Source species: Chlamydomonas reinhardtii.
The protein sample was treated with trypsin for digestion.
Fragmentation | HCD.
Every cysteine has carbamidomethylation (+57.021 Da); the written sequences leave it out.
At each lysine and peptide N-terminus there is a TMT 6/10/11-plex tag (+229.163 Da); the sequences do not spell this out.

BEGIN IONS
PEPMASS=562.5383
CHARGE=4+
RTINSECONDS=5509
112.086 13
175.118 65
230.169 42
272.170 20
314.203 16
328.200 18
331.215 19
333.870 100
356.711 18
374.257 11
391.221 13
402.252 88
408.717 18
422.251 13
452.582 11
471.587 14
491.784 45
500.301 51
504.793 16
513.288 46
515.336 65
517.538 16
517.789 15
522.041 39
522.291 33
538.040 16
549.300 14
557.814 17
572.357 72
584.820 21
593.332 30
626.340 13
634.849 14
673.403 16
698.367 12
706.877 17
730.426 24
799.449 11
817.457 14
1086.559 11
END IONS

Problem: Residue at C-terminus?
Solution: R = arginine.

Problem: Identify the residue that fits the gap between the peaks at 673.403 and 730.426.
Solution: A residue mass of 57.021, that of glycine (G), matches the observed gap of 57.023.

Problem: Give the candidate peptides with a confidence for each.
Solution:
- TALGTGSM[+15.9949]ADGNKS[+79.9663]ARR 0.95

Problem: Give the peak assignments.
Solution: 402.252 b2; 572.357 b4; 175.118 y1; 515.336 b3; 500.301 y7-H3PO4++; 230.169 cleaved tag; 593.332 y9-H3PO4++; 730.426 b6; 331.215 b1; 557.814 y8-H3PO4++; 673.403 b5; 538.040 precursor-H3PO4++++; 817.457 b7; 112.086 imm(R-NH3); 374.257 a2; 799.449 b7-H2O; 1086.559 b10-CH4SO

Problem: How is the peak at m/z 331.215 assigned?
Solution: The ion b1 gives the peak at m/z 331.215; it corresponds to the first residue (T), charge 1+.